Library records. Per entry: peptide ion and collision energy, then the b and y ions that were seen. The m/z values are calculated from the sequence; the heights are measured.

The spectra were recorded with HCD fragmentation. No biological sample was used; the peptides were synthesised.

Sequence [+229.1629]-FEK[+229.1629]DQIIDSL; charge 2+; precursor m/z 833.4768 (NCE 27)
724.414:100.0% <b8++>;
666.900:39.0% <b7++>;
610.358:30.0% <b6++>;
767.930:21.0% <b9++>;
553.816:10.0% <b5++>;
688.388:4.0% <y6>;
978.566:4.0% <b4>;
377.239:3.0% <b1>;
506.281:3.0% <b2>;
219.134:2.0% <y2>;
447.245:1.0% <y4>

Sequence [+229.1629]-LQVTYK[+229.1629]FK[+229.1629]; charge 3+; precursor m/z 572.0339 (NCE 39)
343.254:100.0% <b1>;
686.424:100.0% <y7++>;
471.313:85.0% <b2>;
572.860:77.0% <y5++>;
376.276:74.0% <y1>;
523.344:66.0% <y2>;
622.394:48.0% <y6++>;
570.381:42.0% <b3>;
522.336:38.0% <y4++>;
596.379:30.0% <b6++>;
671.429:26.0% <b4>;
440.805:21.0% <y3++>;
669.913:20.0% <b7++>;
1144.713:16.0% <y5>;
1043.665:9.0% <y4>;
880.602:8.0% <y3>;
834.492:7.0% <b5>;
1243.781:5.0% <y6>

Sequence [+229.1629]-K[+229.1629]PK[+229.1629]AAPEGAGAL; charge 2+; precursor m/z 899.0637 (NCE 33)
833.516:100.0% <b11++>;
705.458:82.0% <b7++>;
587.428:79.0% <b1>;
769.487:67.0% <b9++>;
797.998:56.0% <b10++>;
1210.699:51.0% <y11>;
733.969:38.0% <b8++>;
614.314:32.0% <y7>;
1183.813:25.0% <b5>;
1112.776:8.0% <b4>;
685.352:7.0% <y8>;
1041.739:4.0% <b3>;
640.937:3.0% <b6++>;
388.219:2.0% <y5>;
1409.908:2.0% <b7>

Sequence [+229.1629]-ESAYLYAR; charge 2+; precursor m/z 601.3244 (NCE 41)
680.345:100.0% <b4>;
175.119:75.0% <y1>;
517.282:55.0% <b3>;
793.429:51.0% <b5>;
843.436:30.0% <y7>;
359.213:17.0% <b1>;
446.245:17.0% <b2>;
756.404:11.0% <y6>;
246.156:8.0% <y2>;
409.219:8.0% <y3>;
956.493:8.0% <b6>;
522.303:6.0% <y4>;
685.367:6.0% <y5>

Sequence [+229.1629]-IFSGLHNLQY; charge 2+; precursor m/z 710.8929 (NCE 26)
620.356:100.0% <b9++>;
499.785:79.0% <b7++>;
556.327:73.0% <b8++>;
747.460:22.0% <b5>;
884.519:19.0% <b6>;
442.763:18.0% <b6++>;
998.562:10.0% <b7>;
1111.646:10.0% <b8>;
310.140:7.0% <y2>;
674.326:6.0% <y5>;
634.376:3.0% <b4>;
343.254:2.0% <b1>;
423.224:2.0% <y3>;
490.323:2.0% <b2>;
537.267:2.0% <y4>;
1078.532:2.0% <y9>;
577.355:1.0% <b3>

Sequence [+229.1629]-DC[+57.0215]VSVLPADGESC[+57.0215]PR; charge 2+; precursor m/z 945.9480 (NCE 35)
705.298:100.0% <y6>;
345.197:48.0% <b1>;
790.397:43.0% <b5>;
691.328:42.0% <b4>;
903.481:38.0% <b6>;
505.228:28.0% <b2>;
988.415:27.0% <y9>;
519.234:23.0% <y4>;
604.296:20.0% <b3>;
820.325:20.0% <y7>;
175.119:15.0% <y1>;
272.172:13.0% <y2>;
1101.499:11.0% <y10>;
1186.598:10.0% <b9>;
1287.600:8.0% <y12>;
1071.571:4.0% <b8>;
1200.568:4.0% <y11>;
432.202:3.0% <y3>;
1546.699:3.0% <y14>;
1386.668:2.0% <y13>

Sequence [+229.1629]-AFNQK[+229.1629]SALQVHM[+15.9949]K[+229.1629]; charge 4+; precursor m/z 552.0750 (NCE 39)
723.927:100.0% <b9++>;
603.356:90.0% <b7++>;
659.898:63.0% <b8++>;
376.276:39.0% <y1>;
524.321:27.0% <b5++>;
773.461:27.0% <b10++>;
567.837:21.0% <b6++>;
523.311:19.0% <y2>;
330.689:16.0% <y3++>;
562.319:10.0% <b3>;
448.276:8.0% <b2>;
301.207:7.0% <b1>;
561.663:4.0% <b11+++>;
380.223:2.0% <y4++>;
690.377:2.0% <b4>;
915.508:2.0% <b12++>

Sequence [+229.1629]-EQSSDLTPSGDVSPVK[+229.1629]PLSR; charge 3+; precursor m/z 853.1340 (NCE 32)
606.387:100.0% <y9++>;
776.362:83.0% <b5>;
990.494:74.0% <b7>;
784.454:71.0% <y13++>;
889.446:39.0% <b6>;
513.337:38.0% <y7++>;
472.288:33.0% <y4>;
1025.667:33.0% <y7>;
556.853:31.0% <y8++>;
1346.627:25.0% <b11>;
1112.699:22.0% <y8>;
359.213:21.0% <b1>;
891.520:20.0% <y15++>;
175.119:17.0% <y1>;
487.271:16.0% <b2>;
1567.901:16.0% <y13>;
574.303:11.0% <b3>;
834.978:10.0% <y14++>;
1043.557:9.0% <b16++>;
661.335:7.0% <b4>;
1192.141:7.0% <b19++>;
415.276:6.0% <y5++>;
692.411:6.0% <y11++>;
829.546:6.0% <y5>;
1211.767:6.0% <y9>;
663.901:5.0% <y10++>;
262.151:4.0% <y2>;
1036.065:4.0% <y18++>;
1092.083:4.0% <b17++>;
1383.816:4.0% <y11>;
928.614:3.0% <y6>;
1100.095:3.0% <y19++>;
1326.794:3.0% <y10>;
1445.696:3.0% <b12>;
1470.848:3.0% <y12>;
735.927:2.0% <y12++>;
949.033:2.0% <y16++>;
1174.579:2.0% <b9>;
1231.600:2.0% <b10>;
1148.625:1.0% <b18++>

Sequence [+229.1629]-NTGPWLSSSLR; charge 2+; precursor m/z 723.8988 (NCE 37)
785.414:100.0% <b5>;
175.119:96.0% <y1>;
344.213:85.0% <b1>;
502.282:81.0% <b3>;
1002.537:68.0% <y9>;
1103.584:55.0% <y10>;
945.515:54.0% <y8>;
898.498:48.0% <b6>;
445.261:46.0% <b2>;
985.530:32.0% <b7>;
1272.679:30.0% <b10>;
549.299:28.0% <y5>;
1159.594:21.0% <b9>;
662.383:19.0% <y6>;
1072.562:17.0% <b8>;
462.267:12.0% <y4>;
288.203:11.0% <y2>;
848.462:11.0% <y7>;
599.335:9.0% <b4>;
375.235:7.0% <y3>

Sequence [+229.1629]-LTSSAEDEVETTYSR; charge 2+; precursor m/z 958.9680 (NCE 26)
933.473:100.0% <b7>;
984.463:100.0% <y8>;
343.254:85.7% <b1>;
627.310:57.1% <y5>;
1574.682:57.1% <y14>;
1062.515:42.8% <b8>;
1290.626:42.8% <b10>;
175.119:28.6% <y1>;
444.302:28.6% <b2>;
531.334:28.6% <b3>;
818.446:28.6% <b6>;
855.421:28.6% <y7>;
1099.490:28.6% <y9>;
1161.584:28.6% <b9>;
1473.634:28.6% <y13>;
618.366:14.3% <b4>;
689.403:14.3% <b5>;
1228.533:14.3% <y10>;
1299.570:14.3% <y11>;
1386.602:14.3% <y12>